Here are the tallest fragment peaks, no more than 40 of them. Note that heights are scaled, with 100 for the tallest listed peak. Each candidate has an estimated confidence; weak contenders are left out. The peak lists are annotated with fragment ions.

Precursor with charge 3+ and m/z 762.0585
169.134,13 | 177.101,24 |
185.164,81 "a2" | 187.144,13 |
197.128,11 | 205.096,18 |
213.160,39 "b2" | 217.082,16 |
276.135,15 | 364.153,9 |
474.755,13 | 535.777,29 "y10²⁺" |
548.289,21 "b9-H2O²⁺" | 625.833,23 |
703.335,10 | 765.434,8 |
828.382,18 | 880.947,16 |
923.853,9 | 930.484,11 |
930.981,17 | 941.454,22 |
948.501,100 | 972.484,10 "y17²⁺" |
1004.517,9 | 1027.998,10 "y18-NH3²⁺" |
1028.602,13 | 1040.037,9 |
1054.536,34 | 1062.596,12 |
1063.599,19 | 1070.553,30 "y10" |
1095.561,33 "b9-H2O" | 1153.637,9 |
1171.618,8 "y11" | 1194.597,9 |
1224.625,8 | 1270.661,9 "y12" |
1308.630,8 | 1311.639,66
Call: VIQYEMLHVTPPMSSPDVLK
Reliability: 90%
Modifications: none | Calculated mass: 2283.1643 Da | Error: -4.7 ppm | Explained intensity: 32%

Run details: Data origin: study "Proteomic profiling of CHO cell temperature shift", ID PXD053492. The biological source of the sample is Cricetulus griseus. Experimental condition: strain: CHO-K1 (monoclonal antibody producing); material: cells; medium: SFM-II; treatment: temperature shift to 31 °C. Digested with trypsin. Acquisition: HCD on Orbitrap Eclipse.